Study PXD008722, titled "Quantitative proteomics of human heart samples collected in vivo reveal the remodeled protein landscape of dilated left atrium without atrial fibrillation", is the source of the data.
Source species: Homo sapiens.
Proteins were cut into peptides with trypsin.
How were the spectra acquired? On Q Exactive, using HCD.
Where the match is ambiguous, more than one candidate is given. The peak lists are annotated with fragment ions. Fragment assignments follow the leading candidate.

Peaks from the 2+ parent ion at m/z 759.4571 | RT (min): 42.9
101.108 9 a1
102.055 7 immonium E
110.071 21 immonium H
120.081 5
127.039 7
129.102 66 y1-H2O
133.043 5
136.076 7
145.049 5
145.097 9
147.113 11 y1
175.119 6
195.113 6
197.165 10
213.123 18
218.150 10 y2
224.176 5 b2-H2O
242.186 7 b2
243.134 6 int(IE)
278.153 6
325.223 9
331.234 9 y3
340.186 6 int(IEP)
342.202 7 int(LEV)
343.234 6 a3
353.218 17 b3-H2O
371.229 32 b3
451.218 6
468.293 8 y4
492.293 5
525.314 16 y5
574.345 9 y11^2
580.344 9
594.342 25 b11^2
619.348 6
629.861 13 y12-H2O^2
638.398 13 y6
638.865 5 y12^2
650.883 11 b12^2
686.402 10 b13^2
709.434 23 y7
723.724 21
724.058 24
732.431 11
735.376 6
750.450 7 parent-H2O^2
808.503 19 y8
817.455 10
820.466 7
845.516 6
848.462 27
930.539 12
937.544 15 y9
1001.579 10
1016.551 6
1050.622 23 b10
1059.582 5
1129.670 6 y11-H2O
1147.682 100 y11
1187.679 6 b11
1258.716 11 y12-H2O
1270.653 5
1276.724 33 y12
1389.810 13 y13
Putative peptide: KIEPLEVALGHLAK (confidence 0.99)
Modified residues: none | Elemental formula: C70H120N18O19 | Precursor mass error: +1.3 ppm | Share of listed intensity explained: 69% | Bonds covered: 12 of 13 | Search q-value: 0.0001 | Measured neutral mass: 1516.900 Da | Residues whose order the peaks leave open: P4-L5